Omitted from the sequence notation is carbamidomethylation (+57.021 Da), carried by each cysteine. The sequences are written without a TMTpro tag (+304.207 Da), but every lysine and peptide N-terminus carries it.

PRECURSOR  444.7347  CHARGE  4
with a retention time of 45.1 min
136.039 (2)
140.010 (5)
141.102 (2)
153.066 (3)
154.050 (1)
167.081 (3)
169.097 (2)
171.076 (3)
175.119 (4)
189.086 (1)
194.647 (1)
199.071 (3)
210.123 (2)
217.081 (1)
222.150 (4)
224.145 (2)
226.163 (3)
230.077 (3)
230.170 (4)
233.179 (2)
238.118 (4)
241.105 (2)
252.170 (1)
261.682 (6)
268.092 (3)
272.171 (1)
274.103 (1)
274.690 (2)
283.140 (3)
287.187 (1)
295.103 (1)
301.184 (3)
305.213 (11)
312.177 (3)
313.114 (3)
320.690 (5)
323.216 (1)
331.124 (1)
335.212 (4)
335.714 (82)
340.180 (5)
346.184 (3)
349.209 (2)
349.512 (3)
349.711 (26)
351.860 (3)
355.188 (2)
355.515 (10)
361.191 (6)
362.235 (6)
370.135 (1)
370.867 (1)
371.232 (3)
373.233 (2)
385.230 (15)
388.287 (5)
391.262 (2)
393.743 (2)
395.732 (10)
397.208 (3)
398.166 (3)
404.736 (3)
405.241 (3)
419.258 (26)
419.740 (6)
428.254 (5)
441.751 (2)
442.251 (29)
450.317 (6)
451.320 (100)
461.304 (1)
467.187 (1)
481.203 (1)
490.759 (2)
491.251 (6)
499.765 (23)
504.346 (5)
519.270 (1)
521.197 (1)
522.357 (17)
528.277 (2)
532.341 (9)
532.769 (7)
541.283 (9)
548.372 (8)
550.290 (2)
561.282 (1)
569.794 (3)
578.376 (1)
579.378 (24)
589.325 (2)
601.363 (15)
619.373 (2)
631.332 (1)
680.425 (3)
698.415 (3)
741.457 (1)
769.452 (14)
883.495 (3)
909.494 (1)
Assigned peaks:
* 451.320 = y(1)
* 226.163 = y(1)²⁺
* 522.357 = y(2)
* 261.682 = y(2)²⁺
* 579.378 = y(3)
* 680.425 = y(4)
* 909.494 = y(6)
* 362.235 = b(1)
* 419.258 = b(2)
* 532.341 = b(3)
* 601.363 = b(4)-H3PO4
* 698.415 = b(5)-H3PO4
* 769.452 = b(6)-H3PO4
* 883.495 = b(7)-H3PO4
* 391.262 = a(2)
* 504.346 = a(3)
* 274.103 = DTG internal
* 283.140 = PAN internal
* 313.114 = NDT-H2O internal
* 331.124 = NDT internal
* 398.166 = PAND internal
* 305.213 = intact tag
Interpretation: GGLS[+79.9663]PANDTGAK
Reliability: 99%
Not ruled out: -
Formula: C60[13C]14H125N16[15N]4O27P
Calculated monoisotopic mass: 1774.9112 Da
Precursor mass error: -0.8 ppm
Bonds covered: 8 of 11
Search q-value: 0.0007
Protein: Glycylpeptide N-tetradecanoyltransferase 1 (NMT1, P30419)
Order not shown by the fragments: S4-A6, N7-D8

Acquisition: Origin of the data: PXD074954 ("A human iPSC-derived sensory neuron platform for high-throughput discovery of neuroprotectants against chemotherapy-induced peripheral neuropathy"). Species sampled: Homo sapiens. Experimental condition: run type: fraction series; extract: Fe-NTA phosphopeptide enrichment; fraction: 6. The proteins underwent trypsin digestion. MS2 spectra: HCD, acquired on Orbitrap Ascend.